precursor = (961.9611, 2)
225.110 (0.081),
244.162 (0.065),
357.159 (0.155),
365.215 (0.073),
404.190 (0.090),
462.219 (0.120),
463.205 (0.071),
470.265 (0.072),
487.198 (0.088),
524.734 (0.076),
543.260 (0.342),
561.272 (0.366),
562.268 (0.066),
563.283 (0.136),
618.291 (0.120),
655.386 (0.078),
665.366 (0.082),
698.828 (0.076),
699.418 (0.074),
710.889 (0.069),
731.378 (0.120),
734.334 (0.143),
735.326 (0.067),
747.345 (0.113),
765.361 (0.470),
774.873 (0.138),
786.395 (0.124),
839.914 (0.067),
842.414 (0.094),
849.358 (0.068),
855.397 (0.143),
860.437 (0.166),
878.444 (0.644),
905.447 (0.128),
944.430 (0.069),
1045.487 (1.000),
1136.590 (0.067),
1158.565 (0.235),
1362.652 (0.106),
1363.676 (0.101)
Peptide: ITC(+57.02)SVGFIPVDGC(+57.02)IC(+57.02)PK (prob. 99%)
Modified residues: carbamidomethylation on C3, carbamidomethylation on C13 and carbamidomethylation on C15 | Theoretical neutral mass: 1921.9100 Da | Precursor mass error: -1.2 ppm | Intensity explained: 66% | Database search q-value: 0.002 | Organism: Homo sapiens | Precursor neutral mass: 1921.908 Da | Specificity: one end was not made by the enzyme | Residues the ladder does not order: I1-C3, S4-V5, P9-V10, G12-I14, P16-K17
What each peak is: 244.162 = y(2), 404.190 = y(3), 734.334 = y(6), 849.358 = y(7), 1045.487 = y(9), 1158.565 = y(10), 1362.652 = y(12), 774.873 = y(14)++, 561.272 = b(5), 618.291 = b(6), 765.361 = b(7), 878.444 = b(8), 357.159 = b(3)-H2O, 543.260 = b(5)-H2O, 747.345 = b(7)-H2O, 860.437 = b(8)-H2O

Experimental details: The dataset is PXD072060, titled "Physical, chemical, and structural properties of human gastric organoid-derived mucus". The study covers Homo sapiens and Sus scrofa domesticus. Proteolysis: trypsin. Acquired on Bruker Daltonics timsTOF series.